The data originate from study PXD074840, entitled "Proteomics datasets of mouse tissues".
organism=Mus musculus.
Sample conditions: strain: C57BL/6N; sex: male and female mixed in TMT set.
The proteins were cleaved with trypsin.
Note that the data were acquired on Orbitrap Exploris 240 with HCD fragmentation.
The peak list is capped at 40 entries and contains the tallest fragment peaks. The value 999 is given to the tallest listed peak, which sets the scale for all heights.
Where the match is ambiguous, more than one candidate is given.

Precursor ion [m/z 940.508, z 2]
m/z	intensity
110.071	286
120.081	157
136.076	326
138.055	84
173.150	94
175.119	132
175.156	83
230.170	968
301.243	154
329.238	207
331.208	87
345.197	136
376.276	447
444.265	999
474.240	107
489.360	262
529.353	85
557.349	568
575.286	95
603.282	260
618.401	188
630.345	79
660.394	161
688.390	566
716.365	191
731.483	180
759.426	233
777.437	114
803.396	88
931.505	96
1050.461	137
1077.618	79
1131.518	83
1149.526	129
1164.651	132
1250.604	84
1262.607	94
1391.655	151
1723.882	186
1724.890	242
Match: (+229.16)-DEELSC(+57.02)SVLELK(+229.16) (near certain)
Theoretical neutral mass: 1879.0014 Da | Backbone bonds with an ion: 10 of 11 | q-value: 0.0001 | Precursor neutral mass: 1879.001 Da | Residues the ladder does not order: C6-S7
Peak identities: 230.170: intact tag, 376.276: y_1, 489.360: y_2, 603.282: b_3, 716.365: b_4, 618.401: y_3, 731.483: y_4, 1391.655: b_10, 1050.461: b_7, 345.197: b_1, 1164.651: y_8, 1149.526: b_8, 474.240: b_2, 931.505: p-18(2+), 575.286: a_3, 1262.607: b_9, 803.396: b_5, 1131.518: b_8-18, 1077.618: y_7